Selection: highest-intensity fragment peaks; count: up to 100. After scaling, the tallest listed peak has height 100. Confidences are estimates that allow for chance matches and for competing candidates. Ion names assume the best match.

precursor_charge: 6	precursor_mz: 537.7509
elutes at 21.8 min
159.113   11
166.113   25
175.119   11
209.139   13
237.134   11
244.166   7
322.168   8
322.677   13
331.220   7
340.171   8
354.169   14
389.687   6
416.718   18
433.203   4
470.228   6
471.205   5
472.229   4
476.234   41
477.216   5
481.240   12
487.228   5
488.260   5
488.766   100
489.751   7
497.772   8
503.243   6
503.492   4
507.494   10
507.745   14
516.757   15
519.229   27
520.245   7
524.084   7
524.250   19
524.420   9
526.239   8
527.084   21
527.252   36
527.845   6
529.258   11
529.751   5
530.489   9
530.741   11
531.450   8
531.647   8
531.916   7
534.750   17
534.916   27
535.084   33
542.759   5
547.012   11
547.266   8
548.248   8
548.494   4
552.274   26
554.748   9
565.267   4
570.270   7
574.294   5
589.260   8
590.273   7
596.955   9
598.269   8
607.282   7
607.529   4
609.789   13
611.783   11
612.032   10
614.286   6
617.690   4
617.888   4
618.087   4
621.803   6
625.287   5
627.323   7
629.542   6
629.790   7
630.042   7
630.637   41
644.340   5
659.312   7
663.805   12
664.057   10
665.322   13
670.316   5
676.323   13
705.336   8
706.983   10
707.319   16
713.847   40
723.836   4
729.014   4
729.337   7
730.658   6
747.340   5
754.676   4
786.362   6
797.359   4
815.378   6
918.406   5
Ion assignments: 175.12 -> y1 +R, 331.22 -> y2 +R, 166.11 -> y2++, 644.34 -> y5 +PTD, 322.68 -> y5++, 416.72 -> y7++ +ST, 481.24 -> y8++ +E, 516.76 -> y9++ +A, 552.27 -> y10++ +A, 609.79 -> y11++ +D, 723.84 -> y13++ +EV, 596.96 -> y16+++ +ARD, 630.64 -> y17+++ +T, 676.32 -> y18+++ +H, 705.34 -> y19+++ +S, 729.01 -> y20+++ +A, 786.36 -> y22+++ +GD, 815.38 -> y23+++ +S, 237.13 -> b2 +HV, 471.21 -> b4 +M[+15.9949]S, 570.27 -> b5 +V, 707.32 -> b6 +H, 354.17 -> b6++, 389.69 -> b7++ +A, 433.20 -> b8++ +S, 519.23 -> b10++ +GD, 554.75 -> b11++ +A, 598.27 -> b12++ +S, 706.98 -> b20+++, 730.66 -> b21+++ +A, 797.36 -> b23+++ +AE, 627.32 -> y5-NH3, 472.23 -> y8-H2O++, 507.75 -> y9-H2O++, 589.26 -> b12-H2O++, 209.14 -> a2, 527.08 -> precursor-CH4SO^6, 534.75 -> precursor-H2O^6, 534.92 -> precursor-NH3^6, 527.25 -> precursor-CH4SO^6 13C, 535.08 -> precursor-NH3^6 13C
Candidates:
- HVM[+15.9949]SVHASGDASHTARDEVDAAESTPTDRR | 0.99
Intensity explained: 48%
Backbone bonds with an ion: 20 of 29
Species: Mus musculus
Observed mass: 3220.462 Da

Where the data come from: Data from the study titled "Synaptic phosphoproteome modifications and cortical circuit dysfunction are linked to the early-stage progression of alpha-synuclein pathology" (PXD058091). Source organism: Mus musculus. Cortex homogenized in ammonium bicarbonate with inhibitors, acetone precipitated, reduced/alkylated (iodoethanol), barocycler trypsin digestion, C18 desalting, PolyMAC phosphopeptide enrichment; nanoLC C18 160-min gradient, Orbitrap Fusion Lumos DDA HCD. Recorded for this sample: strain: C57; material: sensorimotor cortex homogenate; treatment: alpha-synuclein preformed fibrils; time: 3 months post-injection; extract: phosphopeptide enrichment (PolyMAC). Protein cleavage by trypsin. Spectra from Orbitrap Fusion Lumos, fragmentation method HCD.